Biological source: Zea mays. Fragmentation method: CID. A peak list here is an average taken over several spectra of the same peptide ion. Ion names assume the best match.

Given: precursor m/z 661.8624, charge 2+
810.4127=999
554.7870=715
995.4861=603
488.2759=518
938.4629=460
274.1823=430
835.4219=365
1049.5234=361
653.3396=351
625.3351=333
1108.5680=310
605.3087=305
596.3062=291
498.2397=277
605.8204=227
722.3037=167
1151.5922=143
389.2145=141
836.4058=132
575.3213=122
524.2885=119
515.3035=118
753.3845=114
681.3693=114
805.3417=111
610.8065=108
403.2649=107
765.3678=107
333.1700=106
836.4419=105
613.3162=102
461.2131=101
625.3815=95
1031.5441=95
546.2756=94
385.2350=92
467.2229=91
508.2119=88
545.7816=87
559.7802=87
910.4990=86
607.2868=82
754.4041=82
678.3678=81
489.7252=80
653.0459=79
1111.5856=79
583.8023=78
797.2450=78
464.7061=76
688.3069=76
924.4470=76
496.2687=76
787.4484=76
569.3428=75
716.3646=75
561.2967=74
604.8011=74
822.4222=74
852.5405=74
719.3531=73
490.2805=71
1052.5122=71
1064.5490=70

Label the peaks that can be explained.
y2 274.1823
b4 385.2350
y3 389.2145
y8-NH3++ 461.2131
y4 488.2759
y9-NH3++ 489.7252
b5-NH3 496.2687
y9++ 498.2397
y10-H2O++ 545.7816
y10-NH3++ 546.2756
y10++ 554.7870
y11-H2O++ 596.3062
y11++ 605.3087
y11++ 13C 605.8204
y5 625.3351
precursor-NH3++ 653.3396
y6 753.3845
y7 810.4127
b8 835.4219
y8 938.4629
y9 995.4861
b10 1049.5234
y10 1108.5680

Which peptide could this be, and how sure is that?
LTLGQGQHVDVR - very strong, 99%

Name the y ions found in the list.
y2, y3, y4, y5, y6, y7, y8, y9, y10 and y11.